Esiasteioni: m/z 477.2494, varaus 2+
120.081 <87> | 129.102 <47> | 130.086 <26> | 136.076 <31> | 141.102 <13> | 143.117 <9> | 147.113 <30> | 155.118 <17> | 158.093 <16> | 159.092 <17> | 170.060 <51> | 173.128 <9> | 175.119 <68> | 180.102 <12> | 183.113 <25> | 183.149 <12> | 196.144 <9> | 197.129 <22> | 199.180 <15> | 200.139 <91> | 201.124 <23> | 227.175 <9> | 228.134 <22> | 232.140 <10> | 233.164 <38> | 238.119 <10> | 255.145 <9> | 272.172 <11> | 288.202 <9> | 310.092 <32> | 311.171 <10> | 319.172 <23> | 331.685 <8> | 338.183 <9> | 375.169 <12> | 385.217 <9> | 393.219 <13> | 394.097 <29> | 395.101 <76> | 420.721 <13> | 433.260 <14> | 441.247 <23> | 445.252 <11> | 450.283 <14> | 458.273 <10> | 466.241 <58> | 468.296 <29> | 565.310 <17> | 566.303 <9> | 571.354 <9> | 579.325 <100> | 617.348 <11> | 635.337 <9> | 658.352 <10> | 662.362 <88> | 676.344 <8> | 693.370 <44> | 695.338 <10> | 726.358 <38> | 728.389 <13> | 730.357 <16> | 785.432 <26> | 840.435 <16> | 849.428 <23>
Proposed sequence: NLM[Oxidation]LFSGR (0.99)
Modified residues: oxidation on M3 | Elemental formula: C41H68N12O12S | Calculated mass: 952.4800 Da | Error: +4.4 ppm | Explained intensity: 40% | Backbone bonds with an ion: 6 of 7 | Order not fixed by the main ion series: N1-L2
Explained peaks: 175.119 y1; 232.140 y2; 319.172 y3; 466.241 y4; 579.325 y5; 726.358 y6; 228.134 b2; 375.169 b3; 158.093 y1-NH3; 662.362 y6-CH4SO; 311.171 b3-CH4SO; 658.352 b6-CH4SO; 200.139 a2; 120.081 imm F

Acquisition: The protease used was trypsin. Data were collected with HCD fragmentation on Q Exactive HF.